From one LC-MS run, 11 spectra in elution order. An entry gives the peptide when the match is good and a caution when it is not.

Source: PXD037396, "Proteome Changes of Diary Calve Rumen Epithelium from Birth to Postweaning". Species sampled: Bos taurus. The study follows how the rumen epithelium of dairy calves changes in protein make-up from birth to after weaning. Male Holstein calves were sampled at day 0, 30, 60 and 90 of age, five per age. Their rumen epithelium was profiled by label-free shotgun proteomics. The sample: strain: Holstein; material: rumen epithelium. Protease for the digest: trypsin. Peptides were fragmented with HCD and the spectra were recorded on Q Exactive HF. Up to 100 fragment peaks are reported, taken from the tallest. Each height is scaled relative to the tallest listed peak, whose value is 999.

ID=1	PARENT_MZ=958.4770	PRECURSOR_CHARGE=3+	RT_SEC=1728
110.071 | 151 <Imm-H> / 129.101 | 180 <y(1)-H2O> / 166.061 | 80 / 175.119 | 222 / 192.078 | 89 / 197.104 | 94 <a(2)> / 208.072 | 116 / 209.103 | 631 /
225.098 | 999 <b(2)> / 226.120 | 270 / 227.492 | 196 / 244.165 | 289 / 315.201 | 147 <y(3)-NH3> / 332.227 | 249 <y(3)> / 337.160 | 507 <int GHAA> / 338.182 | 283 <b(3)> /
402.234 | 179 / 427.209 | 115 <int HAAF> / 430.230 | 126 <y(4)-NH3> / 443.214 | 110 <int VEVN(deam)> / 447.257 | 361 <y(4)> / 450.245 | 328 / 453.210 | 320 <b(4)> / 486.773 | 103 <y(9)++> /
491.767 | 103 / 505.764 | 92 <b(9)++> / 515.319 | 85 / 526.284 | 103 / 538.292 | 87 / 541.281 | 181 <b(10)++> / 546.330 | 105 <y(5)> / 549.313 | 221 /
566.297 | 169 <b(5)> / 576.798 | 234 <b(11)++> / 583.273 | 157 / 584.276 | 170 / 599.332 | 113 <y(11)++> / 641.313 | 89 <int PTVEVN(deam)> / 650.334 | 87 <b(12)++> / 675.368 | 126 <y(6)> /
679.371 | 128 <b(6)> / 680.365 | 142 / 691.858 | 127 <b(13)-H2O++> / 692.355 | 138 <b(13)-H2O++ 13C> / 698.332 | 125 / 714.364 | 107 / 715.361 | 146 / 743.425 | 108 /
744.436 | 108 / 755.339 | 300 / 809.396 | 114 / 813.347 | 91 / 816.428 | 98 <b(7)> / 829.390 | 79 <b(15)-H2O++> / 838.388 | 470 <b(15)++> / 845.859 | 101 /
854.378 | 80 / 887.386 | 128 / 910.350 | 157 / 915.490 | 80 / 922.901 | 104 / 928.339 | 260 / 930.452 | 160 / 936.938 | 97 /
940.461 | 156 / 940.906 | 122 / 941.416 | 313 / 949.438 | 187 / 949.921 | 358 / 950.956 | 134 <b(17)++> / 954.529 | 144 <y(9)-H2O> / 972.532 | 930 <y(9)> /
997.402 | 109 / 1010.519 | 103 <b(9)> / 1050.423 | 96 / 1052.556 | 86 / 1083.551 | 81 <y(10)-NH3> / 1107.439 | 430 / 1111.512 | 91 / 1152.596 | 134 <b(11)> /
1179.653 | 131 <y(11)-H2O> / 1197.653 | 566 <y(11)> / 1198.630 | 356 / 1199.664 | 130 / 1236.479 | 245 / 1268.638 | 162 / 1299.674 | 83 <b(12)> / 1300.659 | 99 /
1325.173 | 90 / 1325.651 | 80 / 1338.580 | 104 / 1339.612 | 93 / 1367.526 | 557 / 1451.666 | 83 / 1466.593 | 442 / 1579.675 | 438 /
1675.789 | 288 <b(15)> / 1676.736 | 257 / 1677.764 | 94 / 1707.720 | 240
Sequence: SHIDIIHGHAAFTC(cam)DPQPTVEVN(deam)GKK picked at isotope +1 [0.90]
Chemical formula: C125H194N36O40S
Bond coverage: 16 of 25

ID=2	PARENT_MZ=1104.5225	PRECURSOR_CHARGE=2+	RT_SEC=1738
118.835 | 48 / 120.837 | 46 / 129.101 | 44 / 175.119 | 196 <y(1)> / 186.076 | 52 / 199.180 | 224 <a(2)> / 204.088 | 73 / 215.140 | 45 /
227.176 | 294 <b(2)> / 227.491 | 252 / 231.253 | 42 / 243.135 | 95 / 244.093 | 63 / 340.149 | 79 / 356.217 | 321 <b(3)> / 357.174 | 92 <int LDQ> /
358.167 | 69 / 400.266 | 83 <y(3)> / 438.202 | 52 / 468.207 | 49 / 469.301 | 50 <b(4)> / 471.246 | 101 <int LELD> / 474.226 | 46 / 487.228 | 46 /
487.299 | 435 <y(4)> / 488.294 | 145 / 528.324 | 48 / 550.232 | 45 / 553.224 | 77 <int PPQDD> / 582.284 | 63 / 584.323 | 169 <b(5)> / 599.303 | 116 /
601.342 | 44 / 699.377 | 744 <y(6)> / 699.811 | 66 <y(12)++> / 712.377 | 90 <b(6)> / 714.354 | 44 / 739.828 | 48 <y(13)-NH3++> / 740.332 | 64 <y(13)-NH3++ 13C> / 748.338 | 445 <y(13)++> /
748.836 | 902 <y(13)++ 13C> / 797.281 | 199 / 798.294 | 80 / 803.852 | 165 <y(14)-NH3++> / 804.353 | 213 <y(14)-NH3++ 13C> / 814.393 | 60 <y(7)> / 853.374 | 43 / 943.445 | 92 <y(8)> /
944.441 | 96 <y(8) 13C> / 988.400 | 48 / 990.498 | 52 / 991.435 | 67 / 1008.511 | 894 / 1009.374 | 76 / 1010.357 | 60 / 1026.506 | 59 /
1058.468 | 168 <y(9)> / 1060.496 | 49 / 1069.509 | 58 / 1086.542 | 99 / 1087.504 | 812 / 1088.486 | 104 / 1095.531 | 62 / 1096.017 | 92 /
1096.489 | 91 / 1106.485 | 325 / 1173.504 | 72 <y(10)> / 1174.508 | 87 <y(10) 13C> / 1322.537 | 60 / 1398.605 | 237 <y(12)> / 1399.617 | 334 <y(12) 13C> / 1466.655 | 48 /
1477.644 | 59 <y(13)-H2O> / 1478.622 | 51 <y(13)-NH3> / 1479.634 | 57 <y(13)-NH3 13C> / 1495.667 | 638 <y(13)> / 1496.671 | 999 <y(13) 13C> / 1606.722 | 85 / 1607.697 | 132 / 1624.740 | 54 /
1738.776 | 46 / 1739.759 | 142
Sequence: LLELDQPPQDDEDPDSPKR picked at isotope +1 [0.45]; LLELDQ(deam)PPQDDEDPDSPKR [0.40]

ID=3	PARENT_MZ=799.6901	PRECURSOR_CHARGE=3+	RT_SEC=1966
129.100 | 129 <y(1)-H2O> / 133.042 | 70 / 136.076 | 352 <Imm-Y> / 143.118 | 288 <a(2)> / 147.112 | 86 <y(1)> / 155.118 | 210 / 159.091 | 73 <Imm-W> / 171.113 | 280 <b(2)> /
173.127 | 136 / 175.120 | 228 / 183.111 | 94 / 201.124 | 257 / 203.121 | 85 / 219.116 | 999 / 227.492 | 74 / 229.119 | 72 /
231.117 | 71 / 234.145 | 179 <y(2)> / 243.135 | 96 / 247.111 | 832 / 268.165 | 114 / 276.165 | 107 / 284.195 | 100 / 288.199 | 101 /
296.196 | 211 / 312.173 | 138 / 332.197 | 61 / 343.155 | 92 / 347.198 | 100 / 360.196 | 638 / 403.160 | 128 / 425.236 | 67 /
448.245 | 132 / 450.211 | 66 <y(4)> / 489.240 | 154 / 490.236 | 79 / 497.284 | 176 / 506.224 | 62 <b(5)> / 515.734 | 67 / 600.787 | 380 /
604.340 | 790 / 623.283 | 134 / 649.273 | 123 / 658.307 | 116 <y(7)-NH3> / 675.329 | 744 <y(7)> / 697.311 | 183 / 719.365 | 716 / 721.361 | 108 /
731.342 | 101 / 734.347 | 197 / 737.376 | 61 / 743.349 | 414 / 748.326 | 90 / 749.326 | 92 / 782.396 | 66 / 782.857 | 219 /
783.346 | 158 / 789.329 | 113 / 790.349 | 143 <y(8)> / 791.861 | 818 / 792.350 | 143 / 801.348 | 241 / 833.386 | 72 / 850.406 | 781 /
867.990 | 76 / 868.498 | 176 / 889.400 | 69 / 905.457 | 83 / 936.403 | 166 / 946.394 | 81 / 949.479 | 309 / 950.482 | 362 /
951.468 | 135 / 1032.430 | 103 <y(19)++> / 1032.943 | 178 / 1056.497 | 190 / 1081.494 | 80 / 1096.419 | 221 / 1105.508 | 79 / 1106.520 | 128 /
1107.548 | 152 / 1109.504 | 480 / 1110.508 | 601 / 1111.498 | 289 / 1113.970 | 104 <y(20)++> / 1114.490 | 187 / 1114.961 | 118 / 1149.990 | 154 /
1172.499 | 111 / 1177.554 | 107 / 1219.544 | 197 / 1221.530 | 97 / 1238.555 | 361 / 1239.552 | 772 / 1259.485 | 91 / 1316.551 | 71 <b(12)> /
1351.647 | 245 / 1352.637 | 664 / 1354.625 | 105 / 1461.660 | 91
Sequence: VAYGDDGVTWTEYKDPGASESK with a sodium ion in place of a proton (+21.982 Da) (unlocalised) [0.40]

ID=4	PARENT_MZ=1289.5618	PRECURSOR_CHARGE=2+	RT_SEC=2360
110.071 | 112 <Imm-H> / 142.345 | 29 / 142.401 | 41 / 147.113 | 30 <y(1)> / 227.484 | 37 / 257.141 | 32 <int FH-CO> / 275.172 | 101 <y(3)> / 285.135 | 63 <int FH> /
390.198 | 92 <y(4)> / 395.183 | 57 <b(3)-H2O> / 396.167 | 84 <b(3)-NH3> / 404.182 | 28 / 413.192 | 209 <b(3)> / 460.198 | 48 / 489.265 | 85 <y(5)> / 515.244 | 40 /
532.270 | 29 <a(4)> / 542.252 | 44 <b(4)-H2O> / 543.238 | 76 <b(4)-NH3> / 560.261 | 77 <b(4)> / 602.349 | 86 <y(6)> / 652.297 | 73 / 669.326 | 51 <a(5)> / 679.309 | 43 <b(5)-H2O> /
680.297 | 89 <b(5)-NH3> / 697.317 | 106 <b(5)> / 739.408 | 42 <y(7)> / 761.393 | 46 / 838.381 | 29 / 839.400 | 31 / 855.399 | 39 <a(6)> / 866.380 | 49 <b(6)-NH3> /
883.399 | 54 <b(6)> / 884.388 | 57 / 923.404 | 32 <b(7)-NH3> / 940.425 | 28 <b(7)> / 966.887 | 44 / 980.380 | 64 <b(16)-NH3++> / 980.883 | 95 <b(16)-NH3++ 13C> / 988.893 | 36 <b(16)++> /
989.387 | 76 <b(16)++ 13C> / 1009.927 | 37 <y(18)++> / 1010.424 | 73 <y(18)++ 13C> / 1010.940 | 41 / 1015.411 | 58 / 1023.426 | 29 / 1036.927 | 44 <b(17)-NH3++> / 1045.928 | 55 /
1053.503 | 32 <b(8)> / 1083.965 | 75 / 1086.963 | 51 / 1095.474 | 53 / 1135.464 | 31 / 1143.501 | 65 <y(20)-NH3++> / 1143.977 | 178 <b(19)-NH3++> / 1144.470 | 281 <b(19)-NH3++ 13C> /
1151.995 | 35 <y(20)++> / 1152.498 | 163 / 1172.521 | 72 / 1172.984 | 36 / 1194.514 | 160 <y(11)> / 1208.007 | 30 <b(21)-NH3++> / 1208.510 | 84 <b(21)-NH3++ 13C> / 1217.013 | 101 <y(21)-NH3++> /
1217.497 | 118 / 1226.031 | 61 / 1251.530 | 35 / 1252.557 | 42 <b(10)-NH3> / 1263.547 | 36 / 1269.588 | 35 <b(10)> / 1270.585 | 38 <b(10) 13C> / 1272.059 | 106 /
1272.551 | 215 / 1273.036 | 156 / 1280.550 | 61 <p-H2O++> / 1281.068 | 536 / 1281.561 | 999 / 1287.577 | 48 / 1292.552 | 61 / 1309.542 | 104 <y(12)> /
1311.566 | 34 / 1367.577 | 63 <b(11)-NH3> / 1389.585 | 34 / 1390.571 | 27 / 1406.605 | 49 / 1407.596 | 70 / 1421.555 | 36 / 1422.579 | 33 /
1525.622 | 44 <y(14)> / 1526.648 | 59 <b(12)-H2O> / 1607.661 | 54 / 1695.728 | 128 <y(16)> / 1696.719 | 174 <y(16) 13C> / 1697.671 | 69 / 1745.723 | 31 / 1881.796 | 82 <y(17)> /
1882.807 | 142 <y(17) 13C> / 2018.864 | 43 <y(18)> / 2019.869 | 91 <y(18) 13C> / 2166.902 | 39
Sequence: QFHFHWGITDDC(cam)GSEHLVDGAK, carrying a sodium ion in place of a proton (+21.982 Da) at an undetermined site [0.90]

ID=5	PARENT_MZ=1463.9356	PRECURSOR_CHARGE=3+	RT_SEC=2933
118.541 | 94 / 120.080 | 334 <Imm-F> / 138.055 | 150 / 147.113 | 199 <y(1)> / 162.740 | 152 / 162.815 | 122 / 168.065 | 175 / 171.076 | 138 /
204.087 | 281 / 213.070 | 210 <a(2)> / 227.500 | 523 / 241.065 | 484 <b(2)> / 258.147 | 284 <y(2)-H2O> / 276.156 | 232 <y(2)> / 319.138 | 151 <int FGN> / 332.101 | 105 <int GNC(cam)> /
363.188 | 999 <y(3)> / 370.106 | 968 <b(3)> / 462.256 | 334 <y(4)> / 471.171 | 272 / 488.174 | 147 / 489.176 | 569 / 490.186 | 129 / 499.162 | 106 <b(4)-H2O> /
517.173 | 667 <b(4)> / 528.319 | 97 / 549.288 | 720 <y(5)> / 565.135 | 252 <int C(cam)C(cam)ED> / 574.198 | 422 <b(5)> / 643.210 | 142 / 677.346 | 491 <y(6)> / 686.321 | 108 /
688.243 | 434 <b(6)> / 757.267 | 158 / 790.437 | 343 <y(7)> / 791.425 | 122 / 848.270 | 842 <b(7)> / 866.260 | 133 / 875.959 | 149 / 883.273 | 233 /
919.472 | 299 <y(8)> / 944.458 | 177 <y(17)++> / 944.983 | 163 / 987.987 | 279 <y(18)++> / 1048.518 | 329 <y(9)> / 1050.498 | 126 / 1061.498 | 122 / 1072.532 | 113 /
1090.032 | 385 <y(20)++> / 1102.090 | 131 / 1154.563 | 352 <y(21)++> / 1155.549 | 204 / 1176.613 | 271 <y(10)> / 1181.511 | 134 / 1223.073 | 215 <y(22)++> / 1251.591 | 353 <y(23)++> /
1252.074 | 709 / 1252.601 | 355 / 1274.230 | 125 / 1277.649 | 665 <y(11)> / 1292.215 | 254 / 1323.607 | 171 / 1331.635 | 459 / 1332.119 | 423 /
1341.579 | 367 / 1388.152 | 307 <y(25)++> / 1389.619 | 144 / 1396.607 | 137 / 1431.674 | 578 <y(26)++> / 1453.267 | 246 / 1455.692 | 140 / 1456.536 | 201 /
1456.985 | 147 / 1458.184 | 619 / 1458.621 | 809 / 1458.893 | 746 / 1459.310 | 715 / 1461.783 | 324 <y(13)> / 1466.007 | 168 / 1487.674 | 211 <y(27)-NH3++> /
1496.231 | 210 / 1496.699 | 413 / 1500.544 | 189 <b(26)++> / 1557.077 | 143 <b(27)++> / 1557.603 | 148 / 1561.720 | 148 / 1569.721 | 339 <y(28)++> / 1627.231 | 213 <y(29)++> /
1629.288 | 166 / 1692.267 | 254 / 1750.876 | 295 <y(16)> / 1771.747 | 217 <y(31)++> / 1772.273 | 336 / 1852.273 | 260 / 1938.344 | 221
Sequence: C(pyrocam)PEFGNC(cam)C(cam)EDFESLC(cam)GHEGFSHSSDAITKEELQSVSEK [0.75]

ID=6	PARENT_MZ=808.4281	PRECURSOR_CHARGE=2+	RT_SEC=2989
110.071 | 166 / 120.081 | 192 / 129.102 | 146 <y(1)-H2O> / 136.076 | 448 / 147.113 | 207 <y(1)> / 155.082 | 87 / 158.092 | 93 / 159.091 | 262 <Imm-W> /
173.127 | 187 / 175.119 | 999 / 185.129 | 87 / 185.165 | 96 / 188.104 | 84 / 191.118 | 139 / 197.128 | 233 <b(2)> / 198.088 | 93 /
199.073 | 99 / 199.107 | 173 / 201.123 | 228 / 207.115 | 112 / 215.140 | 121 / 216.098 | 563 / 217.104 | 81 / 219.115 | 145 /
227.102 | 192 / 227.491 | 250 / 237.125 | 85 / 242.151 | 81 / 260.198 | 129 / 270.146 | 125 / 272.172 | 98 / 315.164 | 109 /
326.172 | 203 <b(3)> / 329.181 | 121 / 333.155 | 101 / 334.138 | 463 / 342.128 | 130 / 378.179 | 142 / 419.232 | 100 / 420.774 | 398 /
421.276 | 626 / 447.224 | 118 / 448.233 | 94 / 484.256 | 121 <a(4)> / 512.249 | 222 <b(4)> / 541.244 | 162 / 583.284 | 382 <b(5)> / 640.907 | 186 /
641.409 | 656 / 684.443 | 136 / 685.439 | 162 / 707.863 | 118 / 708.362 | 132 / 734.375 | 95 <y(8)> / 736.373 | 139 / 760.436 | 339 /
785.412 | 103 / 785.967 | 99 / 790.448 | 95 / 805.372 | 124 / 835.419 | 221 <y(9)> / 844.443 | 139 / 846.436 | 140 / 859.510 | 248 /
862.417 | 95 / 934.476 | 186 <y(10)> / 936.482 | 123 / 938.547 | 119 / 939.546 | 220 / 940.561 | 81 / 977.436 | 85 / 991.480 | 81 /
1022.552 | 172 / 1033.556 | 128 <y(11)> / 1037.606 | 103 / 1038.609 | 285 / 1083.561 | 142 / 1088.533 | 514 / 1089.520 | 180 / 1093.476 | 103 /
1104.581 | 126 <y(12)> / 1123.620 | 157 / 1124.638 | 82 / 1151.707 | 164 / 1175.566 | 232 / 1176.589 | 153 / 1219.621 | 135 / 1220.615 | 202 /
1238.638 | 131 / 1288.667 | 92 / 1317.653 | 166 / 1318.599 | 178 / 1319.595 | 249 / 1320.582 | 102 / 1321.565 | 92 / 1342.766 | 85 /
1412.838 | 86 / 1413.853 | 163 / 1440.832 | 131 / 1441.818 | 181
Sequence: (+26)-LGEWAVVTGSTDGIGK [0.40]

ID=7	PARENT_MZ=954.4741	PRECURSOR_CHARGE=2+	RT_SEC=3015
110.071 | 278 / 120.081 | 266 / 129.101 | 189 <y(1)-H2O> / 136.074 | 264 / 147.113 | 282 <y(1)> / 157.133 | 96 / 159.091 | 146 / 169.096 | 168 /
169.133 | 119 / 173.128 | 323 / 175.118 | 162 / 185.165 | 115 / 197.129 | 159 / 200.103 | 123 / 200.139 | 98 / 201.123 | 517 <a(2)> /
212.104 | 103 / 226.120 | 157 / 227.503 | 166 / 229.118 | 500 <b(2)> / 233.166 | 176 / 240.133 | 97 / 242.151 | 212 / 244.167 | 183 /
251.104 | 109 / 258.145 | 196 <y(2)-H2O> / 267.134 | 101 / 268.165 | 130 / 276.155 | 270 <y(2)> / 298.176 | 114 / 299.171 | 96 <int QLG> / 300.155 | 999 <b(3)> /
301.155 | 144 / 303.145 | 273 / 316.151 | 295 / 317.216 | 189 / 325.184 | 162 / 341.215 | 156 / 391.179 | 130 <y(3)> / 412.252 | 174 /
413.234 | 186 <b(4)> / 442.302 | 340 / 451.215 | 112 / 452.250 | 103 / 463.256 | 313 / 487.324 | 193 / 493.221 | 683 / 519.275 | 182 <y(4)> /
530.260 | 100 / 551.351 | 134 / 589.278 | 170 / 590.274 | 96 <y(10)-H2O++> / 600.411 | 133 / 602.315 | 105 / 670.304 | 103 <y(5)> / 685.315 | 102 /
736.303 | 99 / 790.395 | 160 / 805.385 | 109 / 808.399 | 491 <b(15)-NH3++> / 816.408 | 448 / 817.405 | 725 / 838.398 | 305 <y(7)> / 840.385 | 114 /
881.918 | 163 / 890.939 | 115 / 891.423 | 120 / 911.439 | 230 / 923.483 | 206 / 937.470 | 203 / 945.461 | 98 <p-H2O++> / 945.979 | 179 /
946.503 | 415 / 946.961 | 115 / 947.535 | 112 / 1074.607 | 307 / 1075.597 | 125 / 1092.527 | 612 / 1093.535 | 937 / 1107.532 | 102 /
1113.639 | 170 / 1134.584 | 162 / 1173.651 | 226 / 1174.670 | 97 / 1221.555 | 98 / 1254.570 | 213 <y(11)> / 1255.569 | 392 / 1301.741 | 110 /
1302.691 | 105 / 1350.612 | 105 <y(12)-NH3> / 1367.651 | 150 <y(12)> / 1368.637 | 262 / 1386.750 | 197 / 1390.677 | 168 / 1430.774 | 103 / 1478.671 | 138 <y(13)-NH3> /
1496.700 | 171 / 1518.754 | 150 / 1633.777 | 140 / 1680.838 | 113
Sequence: DLAIQLGMLDPAEKDEK + a sodium ion in place of a proton (+21.982 Da) (site open) [0.90]

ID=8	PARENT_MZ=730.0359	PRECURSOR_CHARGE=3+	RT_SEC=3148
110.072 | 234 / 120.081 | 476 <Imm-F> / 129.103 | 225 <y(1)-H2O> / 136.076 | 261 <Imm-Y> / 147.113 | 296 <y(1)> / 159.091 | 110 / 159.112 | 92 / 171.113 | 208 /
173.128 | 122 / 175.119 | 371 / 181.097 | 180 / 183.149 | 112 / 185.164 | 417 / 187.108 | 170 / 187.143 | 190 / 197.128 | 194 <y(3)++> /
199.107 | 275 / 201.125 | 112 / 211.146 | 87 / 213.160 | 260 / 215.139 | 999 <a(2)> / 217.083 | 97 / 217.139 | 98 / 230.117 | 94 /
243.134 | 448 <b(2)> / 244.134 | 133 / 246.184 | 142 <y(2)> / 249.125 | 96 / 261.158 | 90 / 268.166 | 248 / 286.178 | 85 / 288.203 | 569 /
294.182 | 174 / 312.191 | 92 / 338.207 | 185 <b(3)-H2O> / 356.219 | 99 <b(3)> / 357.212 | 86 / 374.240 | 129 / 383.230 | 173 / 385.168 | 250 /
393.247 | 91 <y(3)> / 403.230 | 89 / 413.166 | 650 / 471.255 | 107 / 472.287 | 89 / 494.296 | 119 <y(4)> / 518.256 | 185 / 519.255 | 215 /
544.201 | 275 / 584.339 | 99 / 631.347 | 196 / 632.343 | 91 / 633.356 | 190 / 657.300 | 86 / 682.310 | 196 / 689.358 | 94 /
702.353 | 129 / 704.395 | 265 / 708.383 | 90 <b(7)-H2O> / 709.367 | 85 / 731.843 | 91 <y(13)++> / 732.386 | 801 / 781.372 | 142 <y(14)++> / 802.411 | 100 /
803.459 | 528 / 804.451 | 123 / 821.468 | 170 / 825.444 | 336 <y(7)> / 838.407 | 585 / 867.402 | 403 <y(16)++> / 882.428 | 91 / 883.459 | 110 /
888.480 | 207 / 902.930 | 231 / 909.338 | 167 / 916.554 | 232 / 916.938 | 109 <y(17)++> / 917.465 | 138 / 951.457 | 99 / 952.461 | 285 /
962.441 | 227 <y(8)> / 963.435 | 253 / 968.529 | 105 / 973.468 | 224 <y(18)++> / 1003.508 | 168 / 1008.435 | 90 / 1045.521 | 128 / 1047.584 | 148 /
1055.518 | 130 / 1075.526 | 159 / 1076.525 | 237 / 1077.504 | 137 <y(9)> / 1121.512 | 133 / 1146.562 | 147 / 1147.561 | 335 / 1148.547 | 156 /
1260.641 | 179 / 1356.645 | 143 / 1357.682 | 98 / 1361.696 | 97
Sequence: EILVGDVGQTVDDPYATFVK with a sodium ion in place of a proton (+21.982 Da); the site is not settled [0.90]
Another precursor seems to contribute: VLIMHGGLFSEDGVTLDDIR, charge 3, m/z 729.71; its peaks: y(1) = 175.119, b(2) = 213.160, y(2) = 288.203, y(3) = 403.230, y(4) = 518.256, y(6) = 732.386, b(8) = 821.468, y(8) = 888.480, y(9) = 1003.508

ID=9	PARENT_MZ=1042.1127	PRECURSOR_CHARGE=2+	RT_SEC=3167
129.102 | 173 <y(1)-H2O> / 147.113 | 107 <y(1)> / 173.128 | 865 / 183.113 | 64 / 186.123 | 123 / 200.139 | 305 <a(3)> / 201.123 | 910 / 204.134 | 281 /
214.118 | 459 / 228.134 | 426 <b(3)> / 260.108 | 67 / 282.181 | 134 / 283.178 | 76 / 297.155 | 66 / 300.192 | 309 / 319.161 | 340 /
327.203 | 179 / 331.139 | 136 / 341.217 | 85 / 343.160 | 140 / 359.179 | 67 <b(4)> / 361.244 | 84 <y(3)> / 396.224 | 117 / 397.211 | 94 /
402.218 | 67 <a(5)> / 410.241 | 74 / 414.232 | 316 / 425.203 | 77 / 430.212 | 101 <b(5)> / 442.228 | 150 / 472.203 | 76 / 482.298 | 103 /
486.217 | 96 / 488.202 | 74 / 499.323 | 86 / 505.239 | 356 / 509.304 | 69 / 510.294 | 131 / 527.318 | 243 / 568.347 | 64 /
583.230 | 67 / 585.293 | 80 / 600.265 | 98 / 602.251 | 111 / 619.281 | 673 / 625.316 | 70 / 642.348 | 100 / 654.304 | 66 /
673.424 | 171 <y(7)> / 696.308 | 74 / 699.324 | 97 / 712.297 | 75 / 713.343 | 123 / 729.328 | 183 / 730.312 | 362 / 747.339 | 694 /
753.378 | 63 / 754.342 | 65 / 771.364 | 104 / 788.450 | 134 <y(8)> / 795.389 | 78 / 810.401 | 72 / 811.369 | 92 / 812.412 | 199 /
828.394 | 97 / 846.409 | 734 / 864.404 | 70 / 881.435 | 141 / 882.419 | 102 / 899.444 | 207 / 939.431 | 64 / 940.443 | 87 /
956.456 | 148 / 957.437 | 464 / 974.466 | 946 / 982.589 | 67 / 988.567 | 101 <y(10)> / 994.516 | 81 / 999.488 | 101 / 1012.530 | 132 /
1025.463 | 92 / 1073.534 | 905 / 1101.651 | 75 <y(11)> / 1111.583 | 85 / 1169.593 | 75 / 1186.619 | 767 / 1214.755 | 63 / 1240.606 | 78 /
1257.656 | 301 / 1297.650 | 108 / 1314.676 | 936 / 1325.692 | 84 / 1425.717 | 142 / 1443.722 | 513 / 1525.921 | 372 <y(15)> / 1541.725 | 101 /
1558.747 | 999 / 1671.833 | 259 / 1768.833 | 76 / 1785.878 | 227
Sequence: VAGMAKPTLIISLN(deam)GGVVTIK [0.90]
Chemical formula: C94H167N23O27S
Bond coverage: 10 of 20

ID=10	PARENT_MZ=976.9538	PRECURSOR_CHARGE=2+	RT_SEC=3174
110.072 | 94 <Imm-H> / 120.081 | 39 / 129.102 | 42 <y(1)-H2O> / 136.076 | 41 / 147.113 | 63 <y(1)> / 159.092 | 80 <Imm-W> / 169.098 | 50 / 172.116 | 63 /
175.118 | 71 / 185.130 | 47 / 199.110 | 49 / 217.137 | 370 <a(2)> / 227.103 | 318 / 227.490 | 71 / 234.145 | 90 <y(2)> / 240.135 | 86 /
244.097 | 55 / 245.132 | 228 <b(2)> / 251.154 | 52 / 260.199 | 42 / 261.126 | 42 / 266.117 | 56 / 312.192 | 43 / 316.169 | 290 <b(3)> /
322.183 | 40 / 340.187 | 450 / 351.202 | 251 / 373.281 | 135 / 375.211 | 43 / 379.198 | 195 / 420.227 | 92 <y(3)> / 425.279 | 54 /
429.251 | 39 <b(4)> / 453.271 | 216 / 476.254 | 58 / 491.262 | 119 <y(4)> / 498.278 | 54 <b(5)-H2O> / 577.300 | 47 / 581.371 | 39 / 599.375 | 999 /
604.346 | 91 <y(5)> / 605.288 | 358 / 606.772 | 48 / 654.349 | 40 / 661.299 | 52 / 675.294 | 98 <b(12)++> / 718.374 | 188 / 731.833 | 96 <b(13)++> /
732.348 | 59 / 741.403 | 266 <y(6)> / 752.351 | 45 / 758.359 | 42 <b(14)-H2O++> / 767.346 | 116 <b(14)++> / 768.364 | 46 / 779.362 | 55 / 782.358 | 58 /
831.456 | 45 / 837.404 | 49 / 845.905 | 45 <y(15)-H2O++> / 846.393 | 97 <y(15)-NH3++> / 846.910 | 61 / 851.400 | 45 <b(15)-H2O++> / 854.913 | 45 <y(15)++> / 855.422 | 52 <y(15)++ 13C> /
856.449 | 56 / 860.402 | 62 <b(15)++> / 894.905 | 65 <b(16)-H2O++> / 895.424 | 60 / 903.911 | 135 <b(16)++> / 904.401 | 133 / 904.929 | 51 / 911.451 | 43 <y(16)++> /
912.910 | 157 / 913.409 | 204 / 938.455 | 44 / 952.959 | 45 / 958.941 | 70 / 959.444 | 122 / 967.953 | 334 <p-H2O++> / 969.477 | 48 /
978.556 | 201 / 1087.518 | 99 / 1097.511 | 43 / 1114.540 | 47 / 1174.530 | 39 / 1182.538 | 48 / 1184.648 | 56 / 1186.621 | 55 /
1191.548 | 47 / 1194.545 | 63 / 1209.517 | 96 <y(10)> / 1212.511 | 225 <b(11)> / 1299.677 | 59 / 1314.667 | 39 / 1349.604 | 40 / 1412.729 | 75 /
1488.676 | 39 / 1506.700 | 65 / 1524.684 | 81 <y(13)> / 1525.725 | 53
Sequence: MIALSIDSVEDHLAWSK and a calcium ion in place of two protons (+37.947 Da), position not fixed by the fragments [0.90]

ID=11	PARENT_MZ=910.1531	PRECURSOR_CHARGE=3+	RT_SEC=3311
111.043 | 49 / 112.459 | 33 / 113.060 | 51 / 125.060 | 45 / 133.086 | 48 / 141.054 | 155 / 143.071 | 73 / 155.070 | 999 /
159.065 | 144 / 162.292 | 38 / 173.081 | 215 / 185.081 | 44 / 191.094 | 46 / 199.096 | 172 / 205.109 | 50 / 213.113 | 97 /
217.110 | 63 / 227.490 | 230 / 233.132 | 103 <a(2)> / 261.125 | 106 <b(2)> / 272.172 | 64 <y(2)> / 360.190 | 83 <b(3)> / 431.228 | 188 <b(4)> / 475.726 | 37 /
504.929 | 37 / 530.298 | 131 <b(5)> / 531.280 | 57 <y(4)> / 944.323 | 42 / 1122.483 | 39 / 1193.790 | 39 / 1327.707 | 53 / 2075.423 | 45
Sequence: (+26)-AYVAVLGDIMGTALQNLDNLVQMPR [0.40]